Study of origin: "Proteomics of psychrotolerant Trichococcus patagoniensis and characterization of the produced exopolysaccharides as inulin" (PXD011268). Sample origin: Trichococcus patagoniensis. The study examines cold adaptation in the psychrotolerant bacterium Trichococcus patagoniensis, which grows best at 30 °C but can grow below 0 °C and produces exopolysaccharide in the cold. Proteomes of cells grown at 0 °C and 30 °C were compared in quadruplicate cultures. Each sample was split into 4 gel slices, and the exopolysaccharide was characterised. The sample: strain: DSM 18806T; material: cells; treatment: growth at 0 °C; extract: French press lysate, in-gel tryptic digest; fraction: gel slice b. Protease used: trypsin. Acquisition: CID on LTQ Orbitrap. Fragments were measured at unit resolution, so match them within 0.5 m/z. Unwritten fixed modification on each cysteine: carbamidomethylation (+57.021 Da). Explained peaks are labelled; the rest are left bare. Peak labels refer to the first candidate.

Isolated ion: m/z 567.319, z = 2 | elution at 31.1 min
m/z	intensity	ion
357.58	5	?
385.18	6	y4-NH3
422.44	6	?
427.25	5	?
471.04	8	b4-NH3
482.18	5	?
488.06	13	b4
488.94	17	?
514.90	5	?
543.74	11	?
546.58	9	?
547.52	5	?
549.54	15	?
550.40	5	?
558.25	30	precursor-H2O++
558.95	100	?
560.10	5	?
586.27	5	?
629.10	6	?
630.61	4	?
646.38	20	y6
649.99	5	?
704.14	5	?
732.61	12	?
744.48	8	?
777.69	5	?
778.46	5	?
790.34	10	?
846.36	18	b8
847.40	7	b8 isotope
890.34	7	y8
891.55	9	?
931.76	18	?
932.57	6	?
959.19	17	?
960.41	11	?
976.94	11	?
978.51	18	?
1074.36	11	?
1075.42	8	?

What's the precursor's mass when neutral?
1132.623 Da, i.e. (m/z − 1.00728) × 2.

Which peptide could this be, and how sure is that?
{"RSLMPFGGIR": "99%"}

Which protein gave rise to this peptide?
Formate acetyltransferase (C8U37_10827, A0A2T5IKY9), residues 100 to 109.

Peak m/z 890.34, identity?
The ion y8 accounts for m/z 890.34: the last 8 residues (LMPFGGIR), charge 1+.